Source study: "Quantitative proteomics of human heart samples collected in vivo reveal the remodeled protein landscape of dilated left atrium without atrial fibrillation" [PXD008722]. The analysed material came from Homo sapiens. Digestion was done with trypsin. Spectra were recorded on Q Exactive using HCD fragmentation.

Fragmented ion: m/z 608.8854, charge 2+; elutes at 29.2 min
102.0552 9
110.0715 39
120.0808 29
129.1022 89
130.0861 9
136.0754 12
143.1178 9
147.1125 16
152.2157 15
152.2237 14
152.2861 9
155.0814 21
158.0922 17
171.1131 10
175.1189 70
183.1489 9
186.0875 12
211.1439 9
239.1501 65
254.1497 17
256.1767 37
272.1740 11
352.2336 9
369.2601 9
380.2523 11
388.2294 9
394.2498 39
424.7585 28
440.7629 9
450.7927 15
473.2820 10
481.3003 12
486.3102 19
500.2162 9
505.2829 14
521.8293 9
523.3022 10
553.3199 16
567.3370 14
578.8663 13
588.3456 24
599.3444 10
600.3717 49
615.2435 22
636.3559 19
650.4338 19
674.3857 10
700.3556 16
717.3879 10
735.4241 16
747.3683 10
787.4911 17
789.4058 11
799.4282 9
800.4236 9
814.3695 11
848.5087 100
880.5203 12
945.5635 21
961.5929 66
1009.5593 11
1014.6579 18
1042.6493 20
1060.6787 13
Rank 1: VRLPALHIAAR
Reliability: 99%
Modifications: none
Monoisotopic mass: 1215.7564 Da
Intensity explained: 53%
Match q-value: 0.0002
What each peak is: 110.0715 imm H, 158.0922 y1-NH3, 175.1189 y1, 183.1489 int LP-CO, 211.1439 int LP, 239.1501 b2-NH3, 256.1767 b2, 352.2336 b3-NH3, 369.2601 b3, 394.2498 b7++, 424.7585 y8++, 450.7927 b8++, 481.3003 y9++, 486.3102 b9++, 521.8293 b10++, 567.3370 y5, 600.3717 precursor-NH3++, 650.4338 b6, 787.4911 b7, 848.5087 y8, 961.5929 y9, 1014.6579 a10, 1042.6493 b10